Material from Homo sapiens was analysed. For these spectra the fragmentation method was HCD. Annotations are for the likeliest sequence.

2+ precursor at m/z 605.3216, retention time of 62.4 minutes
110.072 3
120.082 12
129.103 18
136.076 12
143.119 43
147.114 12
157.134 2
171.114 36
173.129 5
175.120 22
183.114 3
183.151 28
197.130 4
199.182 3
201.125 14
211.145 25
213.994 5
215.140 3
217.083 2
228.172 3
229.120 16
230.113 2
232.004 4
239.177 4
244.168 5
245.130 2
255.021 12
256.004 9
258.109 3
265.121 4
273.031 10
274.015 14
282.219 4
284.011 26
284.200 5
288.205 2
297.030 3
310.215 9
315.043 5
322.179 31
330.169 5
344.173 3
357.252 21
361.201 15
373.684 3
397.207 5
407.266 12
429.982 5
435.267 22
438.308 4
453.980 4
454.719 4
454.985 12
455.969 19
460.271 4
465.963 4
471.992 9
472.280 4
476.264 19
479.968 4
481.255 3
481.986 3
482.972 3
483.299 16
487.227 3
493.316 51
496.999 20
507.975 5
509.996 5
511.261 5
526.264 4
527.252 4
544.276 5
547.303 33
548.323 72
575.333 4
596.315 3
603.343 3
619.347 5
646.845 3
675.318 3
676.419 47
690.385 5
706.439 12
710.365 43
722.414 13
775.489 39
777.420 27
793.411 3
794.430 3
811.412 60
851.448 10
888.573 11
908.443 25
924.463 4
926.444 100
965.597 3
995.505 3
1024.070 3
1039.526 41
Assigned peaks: y7 = 926.44, y6 = 811.41, a2 = 143.12, y5 = 710.37, y8 = 1039.53, b2 = 171.11, y4 = 547.30, y7-H2O = 908.44, y1 = 175.12, y2 = 361.20, imm. Y = 136.08, y8-H2O(2+) = 511.26, internal-LDT = 330.17, y6-H2O(2+) = 397.21, b3 = 284.20, y3 = 460.27, y7-H2O(2+) = 454.72, y2-NH3 = 344.17, precursor-H2O(2+) = 596.32, y6-H2O = 793.41
Candidates, best first:
1. GLLDTYSVWR: 99%
Chemical formula: C56H84N14O16 | Calculated monoisotopic mass: 1208.6190 Da | Error: +8.0 ppm | Share of listed intensity explained: 36% | Cleavages seen: 8 of 9 | Protein match: Nicotinate phosphoribosyltransferase (NAPRT, Q6XQN6) | Location: 285-294 | Stretches of unproven order: G1-L2